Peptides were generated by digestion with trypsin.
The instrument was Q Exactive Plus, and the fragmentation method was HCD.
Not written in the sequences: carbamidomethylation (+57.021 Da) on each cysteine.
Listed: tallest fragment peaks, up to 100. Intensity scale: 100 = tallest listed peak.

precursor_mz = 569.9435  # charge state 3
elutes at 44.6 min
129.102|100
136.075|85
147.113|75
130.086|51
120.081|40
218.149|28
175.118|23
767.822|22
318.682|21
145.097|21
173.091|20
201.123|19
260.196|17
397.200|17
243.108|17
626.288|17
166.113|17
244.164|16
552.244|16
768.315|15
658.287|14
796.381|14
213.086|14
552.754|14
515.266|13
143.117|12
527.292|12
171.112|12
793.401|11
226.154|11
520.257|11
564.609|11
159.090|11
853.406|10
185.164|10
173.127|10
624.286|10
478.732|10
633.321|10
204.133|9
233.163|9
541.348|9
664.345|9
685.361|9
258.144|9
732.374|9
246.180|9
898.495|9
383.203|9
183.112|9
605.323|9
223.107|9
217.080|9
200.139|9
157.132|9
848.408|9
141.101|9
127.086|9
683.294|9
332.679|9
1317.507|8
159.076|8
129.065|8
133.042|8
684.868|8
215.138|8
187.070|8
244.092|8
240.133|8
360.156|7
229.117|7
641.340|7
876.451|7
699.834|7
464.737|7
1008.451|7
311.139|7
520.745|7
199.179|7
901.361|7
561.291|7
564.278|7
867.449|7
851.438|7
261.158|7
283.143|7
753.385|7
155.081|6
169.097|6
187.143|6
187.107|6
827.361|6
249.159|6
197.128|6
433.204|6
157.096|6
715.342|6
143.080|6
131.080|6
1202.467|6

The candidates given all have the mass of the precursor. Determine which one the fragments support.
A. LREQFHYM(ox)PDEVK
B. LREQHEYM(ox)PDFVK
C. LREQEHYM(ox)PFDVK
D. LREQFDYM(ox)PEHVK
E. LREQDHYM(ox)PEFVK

LREQHEYM(ox)PDFVK, option B. b and y ions that find a matching peak: 3 for A, 12 for B, 8 for C, 3 for D and 5 for E.

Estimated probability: 99%
Labelled peaks: [(120.081, "immonium F"), (127.086, "b2-NH3^2"), (129.102, "y1-H2O"), (130.086, "y1-NH3"), (136.075, "immonium Y"), (147.113, "y1"), (197.128, "y3^2"), (246.180, "y2"), (332.679, "b5^2"), (360.156, "internal PDF"), (397.200, "b6^2"), (478.732, "b7^2"), (527.292, "b4"), (552.244, "b8^2"), (605.323, "y5"), (658.287, "b10^2"), (664.345, "b5"), (793.401, "b6")]